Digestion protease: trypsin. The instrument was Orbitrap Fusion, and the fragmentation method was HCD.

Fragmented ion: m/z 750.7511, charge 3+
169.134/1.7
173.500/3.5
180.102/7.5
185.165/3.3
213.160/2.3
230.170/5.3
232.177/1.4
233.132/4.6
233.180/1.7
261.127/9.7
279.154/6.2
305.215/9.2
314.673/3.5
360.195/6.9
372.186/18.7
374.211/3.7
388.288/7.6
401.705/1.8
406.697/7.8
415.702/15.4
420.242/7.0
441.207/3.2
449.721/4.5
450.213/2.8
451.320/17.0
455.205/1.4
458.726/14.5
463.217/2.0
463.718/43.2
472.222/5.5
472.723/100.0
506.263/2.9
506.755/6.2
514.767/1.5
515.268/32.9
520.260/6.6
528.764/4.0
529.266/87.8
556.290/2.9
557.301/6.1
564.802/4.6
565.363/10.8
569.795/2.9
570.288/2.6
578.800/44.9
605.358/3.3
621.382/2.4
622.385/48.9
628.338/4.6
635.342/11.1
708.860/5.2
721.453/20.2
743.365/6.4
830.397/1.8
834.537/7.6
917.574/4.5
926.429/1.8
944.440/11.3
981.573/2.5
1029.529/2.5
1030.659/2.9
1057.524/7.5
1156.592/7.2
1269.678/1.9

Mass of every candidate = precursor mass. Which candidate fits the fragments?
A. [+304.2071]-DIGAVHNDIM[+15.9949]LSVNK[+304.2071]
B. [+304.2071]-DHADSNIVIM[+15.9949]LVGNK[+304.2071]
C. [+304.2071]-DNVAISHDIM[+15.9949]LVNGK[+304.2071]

B; [+304.2071]-DHADSNIVIM[+15.9949]LVGNK[+304.2071]. b and y ions matched to peaks: 3 for A, 24 for B and 11 for C.

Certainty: secure, 99%
Identified fragments: int IV-CO at 185.165; int IV at 213.160; int IM[+15.9949]-CO at 233.132; int IM[+15.9949] at 261.127; b2++ at 279.154; whole tag at 305.215; b3++ at 314.673; int VIM[+15.9949] at 360.195; b4++ at 372.186; int IM[+15.9949]L at 374.211; b5-H2O++ at 406.697; b5++ at 415.702; b1 at 420.242; y1 at 451.320; b6-H2O++ at 463.718; b6++ at 472.723; b7-H2O++ at 520.260; b7++ at 529.266; b2 at 557.301; y2 at 565.363; b8-H2O++ at 569.795; b8-NH3++ at 570.288; b8++ at 578.800; y3-NH3 at 605.358; y3 at 622.385; b3 at 628.338; b9++ at 635.342; b10++ at 708.860; y4 at 721.453; b4 at 743.365; b5 at 830.397; y5 at 834.537; y6-CH4SO at 917.574; b6-H2O at 926.429; b6 at 944.440; y6 at 981.573; a7 at 1029.529; y7-CH4SO at 1030.659; b7 at 1057.524; b8 at 1156.592; b9 at 1269.678